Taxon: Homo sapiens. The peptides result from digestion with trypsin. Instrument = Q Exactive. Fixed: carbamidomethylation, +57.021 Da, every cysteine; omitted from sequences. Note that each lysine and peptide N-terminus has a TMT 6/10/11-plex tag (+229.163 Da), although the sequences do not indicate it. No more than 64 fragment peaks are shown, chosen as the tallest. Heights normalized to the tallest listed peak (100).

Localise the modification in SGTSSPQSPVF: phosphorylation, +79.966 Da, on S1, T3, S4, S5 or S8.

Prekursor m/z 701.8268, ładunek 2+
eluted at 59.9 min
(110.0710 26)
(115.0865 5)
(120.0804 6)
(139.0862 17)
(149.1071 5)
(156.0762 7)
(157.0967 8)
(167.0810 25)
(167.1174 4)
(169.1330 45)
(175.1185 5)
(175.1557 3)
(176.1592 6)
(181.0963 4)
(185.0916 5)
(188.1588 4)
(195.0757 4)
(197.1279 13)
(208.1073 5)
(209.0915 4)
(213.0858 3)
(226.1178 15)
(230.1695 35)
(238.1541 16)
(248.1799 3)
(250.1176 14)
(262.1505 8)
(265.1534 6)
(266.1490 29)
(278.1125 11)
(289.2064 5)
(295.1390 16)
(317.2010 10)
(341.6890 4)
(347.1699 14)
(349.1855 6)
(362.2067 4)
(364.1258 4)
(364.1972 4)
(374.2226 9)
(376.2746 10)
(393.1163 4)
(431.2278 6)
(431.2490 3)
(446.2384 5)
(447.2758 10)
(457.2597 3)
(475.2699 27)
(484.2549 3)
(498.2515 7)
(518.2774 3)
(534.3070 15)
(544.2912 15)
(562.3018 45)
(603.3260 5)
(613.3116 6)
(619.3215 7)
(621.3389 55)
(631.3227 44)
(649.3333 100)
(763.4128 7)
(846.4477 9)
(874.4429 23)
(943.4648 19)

S8 is the modified position, so the peptide reads SGTSSPQS[Phospho]PVF. b5 at 649.3333 and b7 at 874.4429 will fit S8 but will not fit S5. Compatible with b4 at 562.3018, b5 at 649.3333 and b7 at 874.4429: S8. Not compatible: S4. The assignment to S8 agrees with b3 at 475.2699, b4 at 562.3018 and b5 at 649.3333, while the assignment to T3 does not.

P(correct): 99%
Interpreted peaks:
120.08: F immonium
230.17: whole tag
265.15: y2
289.21: a1
317.20: b1
362.21: y3
364.13: int. S[Phospho]PV
374.22: b2
393.12: int. PQS[Phospho]
431.23: y4-H3PO4
447.28: a3
457.26: b3-H2O
475.27: b3
534.31: a4
544.29: b4-H2O
562.30: b4
621.34: a5
631.32: b5-H2O
649.33: b5
846.45: a7
874.44: b7
943.46: b8-H3PO4